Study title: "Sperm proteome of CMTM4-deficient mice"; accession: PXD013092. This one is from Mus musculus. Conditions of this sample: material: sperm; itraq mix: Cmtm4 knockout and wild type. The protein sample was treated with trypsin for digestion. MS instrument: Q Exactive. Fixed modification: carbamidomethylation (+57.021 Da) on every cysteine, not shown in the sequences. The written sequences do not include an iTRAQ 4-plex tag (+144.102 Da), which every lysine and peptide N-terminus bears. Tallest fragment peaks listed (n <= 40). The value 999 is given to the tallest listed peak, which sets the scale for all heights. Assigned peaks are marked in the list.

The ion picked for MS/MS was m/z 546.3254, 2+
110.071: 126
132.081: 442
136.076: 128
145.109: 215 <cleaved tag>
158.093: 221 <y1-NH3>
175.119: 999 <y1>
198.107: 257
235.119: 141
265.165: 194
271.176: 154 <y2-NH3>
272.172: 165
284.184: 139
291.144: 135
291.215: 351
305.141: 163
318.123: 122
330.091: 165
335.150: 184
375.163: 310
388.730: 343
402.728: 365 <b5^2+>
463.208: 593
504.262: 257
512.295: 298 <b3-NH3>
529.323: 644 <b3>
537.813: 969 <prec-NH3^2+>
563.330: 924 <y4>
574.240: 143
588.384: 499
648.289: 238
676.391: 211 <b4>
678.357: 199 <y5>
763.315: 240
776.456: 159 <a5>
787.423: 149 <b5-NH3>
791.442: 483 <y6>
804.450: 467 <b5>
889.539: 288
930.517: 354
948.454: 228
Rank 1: RIDFQIR (firm)
Modified residues: only the fixed ones; Intensity explained: 51%; Cleavages seen: 6 of 6; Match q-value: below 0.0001; Source protein: Tektin-5 (Tekt5, G5E8A8); Residues: 235-241; Observed mass: 1090.636 Da; Residues the ladder does not order: none